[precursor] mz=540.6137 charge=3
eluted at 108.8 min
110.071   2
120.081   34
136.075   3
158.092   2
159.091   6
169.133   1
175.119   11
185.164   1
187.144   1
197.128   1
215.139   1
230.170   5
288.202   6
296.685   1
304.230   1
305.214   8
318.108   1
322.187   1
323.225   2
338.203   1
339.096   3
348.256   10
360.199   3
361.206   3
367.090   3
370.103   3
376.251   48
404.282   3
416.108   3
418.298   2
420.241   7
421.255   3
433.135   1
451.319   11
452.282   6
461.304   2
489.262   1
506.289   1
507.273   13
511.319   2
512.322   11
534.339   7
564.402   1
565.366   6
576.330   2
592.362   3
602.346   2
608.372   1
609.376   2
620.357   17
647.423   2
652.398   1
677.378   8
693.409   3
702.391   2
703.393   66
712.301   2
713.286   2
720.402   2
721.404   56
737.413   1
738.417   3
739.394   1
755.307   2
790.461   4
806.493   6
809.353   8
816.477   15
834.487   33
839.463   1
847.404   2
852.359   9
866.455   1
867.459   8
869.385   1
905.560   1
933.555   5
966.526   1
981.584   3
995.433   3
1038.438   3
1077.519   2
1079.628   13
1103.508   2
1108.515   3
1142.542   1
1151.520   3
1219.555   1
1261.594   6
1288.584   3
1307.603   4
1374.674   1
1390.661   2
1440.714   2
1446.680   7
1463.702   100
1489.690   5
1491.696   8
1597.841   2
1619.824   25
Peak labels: 175.119: y1 | 360.199: y3 | 869.385: y8 | 452.282: b1 | 565.366: b2 | 1374.674: b9 | 158.092: y1-NH3 | 755.307: y7-NH3 | 852.359: y8-NH3 | 1038.438: y9-NH3 | 1151.520: y10-NH3 | 1619.824: precursor | 120.081: imm. F | 159.091: imm. W | 305.214: intact tag
Possible identities: {"(tmtpro)-FLWPGFGENAR with a sodium ion in place of a proton (+21.982 Da); the site is not settled": 0.40}
Measured neutral mass: 1618.819 Da

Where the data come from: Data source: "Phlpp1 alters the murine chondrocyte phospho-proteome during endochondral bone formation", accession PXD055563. Organism: Mus musculus. Conditions of this sample: material: chondrocytes; extract: total protein (unenriched); fraction: 10. Peptides were generated by digestion with trypsin. The data come from Orbitrap Fusion Lumos.